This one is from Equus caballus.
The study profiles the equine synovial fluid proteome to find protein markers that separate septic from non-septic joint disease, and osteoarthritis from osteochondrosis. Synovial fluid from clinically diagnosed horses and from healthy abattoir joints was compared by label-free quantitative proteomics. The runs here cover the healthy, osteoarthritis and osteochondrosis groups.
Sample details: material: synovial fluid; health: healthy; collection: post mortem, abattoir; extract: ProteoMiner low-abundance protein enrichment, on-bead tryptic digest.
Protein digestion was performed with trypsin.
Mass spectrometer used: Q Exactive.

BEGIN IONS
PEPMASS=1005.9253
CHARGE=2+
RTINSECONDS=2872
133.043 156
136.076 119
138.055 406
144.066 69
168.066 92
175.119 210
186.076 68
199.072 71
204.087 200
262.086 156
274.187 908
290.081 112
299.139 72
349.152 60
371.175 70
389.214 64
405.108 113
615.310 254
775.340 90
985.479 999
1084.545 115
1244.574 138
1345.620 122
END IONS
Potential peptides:
- C[Carbamidomethyl]EDGGFTC[Carbamidomethyl]VPLC[Carbamidomethyl]PEDVR (prob. 0.99)
Mods: carbamidomethylation on C1, carbamidomethylation on C8 and carbamidomethylation on C12
Monoisotopic mass: 2009.8281 Da
Precursor mass error: +3.9 ppm
Share of listed intensity explained: 75%
Cleavages seen: 11 of 16
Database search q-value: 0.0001
Protein: CCN family member 5 (CCN5, F7C1T2)
Order taken from the database: C1-E2, G4-F6, P10-L11, P13-E14
Peak annotations: {"985.479": "y8", "274.187": "y2", "615.310": "y5", "175.119": "y1", "262.086": "a2", "133.043": "a1", "1244.574": "y10", "1345.620": "y11", "1084.545": "y9", "405.108": "b3", "290.081": "b2", "775.340": "y6", "371.175": "PLC[Carbamidomethyl] internal", "389.214": "y3"}